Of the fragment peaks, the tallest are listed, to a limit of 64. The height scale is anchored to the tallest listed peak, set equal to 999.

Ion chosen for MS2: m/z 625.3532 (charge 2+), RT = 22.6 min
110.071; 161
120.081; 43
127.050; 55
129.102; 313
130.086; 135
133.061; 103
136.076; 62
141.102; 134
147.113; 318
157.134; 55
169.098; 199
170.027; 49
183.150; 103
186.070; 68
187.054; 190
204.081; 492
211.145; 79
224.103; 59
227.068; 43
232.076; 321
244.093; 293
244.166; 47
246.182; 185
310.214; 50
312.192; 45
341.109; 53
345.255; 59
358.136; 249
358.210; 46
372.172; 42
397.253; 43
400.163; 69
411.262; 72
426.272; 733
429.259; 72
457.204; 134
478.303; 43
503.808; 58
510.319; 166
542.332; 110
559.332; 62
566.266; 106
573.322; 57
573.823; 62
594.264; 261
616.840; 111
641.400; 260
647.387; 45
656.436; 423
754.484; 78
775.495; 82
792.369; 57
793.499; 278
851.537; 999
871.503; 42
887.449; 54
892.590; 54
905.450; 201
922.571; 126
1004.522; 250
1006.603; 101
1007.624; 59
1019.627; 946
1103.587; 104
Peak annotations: 656.436 y(6), 147.113 y(1), 129.102 y(1)-H2O, 244.093 b(2), 793.499 y(7), 594.264 b(5), 1004.522 b(9), 358.136 b(3), 905.450 b(8), 246.182 y(2), 110.071 imm(H), 130.086 y(1)-NH3, 457.204 b(4), 616.840 p-NH3++, 566.266 a(5), 1103.587 b(10), 1006.603 y(9), 775.495 y(7)-H2O, 411.262 internal PTIV, 345.255 y(3), 503.808 y(9)++, 792.369 b(7), 887.449 b(8)-H2O, 341.109 b(3)-NH3, 312.192 internal PTI, 227.068 b(2)-NH3, 397.253 y(7)++
Rank 1: DQNVHPTIVVK (99%)
PTMs: none; Theoretical neutral mass: 1248.6826 Da; Precursor mass error: +7.4 ppm; Matched intensity: 40%; Cleavages seen: 8 of 10; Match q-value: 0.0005; Observed mass: 1248.692 Da; Residues the ladder does not order: D1-Q2, P6-T7

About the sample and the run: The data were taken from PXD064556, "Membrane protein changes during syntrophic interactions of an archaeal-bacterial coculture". The study's record names Nitratidesulfovibrio vulgaris str. Hildenborough and Methanococcus maripaludis S2. The proteins were cleaved with trypsin. Instrument and fragmentation method: Orbitrap Exploris 480, HCD.